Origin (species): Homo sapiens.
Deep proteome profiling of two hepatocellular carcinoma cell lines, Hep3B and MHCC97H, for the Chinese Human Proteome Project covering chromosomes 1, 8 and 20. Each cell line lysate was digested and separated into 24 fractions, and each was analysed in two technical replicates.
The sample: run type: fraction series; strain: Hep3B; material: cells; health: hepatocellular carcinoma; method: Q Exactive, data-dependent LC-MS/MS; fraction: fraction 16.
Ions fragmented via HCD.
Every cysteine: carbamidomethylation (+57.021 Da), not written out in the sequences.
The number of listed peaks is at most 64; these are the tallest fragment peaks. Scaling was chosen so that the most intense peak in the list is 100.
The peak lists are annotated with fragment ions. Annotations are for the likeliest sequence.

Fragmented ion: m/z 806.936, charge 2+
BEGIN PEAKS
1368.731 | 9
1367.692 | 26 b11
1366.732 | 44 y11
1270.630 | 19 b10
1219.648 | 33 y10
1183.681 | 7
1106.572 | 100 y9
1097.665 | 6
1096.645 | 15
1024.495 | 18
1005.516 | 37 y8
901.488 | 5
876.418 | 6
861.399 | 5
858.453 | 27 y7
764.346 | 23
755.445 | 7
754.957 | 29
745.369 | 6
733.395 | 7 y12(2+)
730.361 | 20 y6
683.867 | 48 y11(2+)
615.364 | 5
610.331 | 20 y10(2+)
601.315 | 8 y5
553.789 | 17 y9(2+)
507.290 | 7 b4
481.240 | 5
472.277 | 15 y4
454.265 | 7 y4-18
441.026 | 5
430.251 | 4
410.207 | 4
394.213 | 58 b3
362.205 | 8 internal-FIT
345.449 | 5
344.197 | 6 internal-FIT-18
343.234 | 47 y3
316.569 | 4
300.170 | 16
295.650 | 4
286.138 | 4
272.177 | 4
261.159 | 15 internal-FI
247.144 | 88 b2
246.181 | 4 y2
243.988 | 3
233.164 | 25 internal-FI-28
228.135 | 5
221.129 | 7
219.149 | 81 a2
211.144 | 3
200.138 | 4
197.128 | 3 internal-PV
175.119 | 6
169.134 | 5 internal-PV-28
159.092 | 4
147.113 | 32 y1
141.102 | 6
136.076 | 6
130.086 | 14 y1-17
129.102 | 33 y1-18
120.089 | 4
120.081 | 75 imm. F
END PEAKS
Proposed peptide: FVFITFKEEEPVK (prob. 99%)
Modified residues: none | Chemical formula: C79H117N15O21 | Theoretical neutral mass: 1611.8548 Da | Bonds covered: 12 of 12 | From protein: Heterogeneous nuclear ribonucleoprotein A/B (HNRNPAB, Q99729) | Protein positions: 197-209 | Measured neutral mass: 1611.857 Da | Order not shown by the fragments: none